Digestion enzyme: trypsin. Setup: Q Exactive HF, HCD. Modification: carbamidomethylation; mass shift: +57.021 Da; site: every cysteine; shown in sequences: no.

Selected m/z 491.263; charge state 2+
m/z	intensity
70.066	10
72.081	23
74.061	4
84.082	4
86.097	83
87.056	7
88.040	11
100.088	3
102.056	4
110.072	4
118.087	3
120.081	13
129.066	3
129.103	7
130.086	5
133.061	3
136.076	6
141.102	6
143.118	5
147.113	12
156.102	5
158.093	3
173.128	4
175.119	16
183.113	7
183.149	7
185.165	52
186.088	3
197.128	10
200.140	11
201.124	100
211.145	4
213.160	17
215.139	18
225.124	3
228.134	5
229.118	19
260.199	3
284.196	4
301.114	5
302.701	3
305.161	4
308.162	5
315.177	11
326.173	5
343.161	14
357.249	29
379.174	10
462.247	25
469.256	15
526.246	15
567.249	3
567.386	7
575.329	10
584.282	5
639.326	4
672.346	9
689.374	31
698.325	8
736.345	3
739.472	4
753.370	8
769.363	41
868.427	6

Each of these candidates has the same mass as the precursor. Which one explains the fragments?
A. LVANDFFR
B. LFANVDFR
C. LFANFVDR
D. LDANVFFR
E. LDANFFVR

Candidate A.

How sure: high
Fragment annotation: 86.097 -> L/I immonium, 185.165 -> a2, 769.363 -> y6, 72.081 -> V immonium, 213.160 -> b2, 175.119 -> y1, 469.256 -> y3, 120.081 -> F immonium, 88.040 -> D immonium, 698.325 -> y5, 87.056 -> N immonium, 868.427 -> y7, 301.114 -> int. AND, 584.282 -> y4, 305.161 -> y2-NH3, 284.196 -> b3, 158.093 -> y1-NH3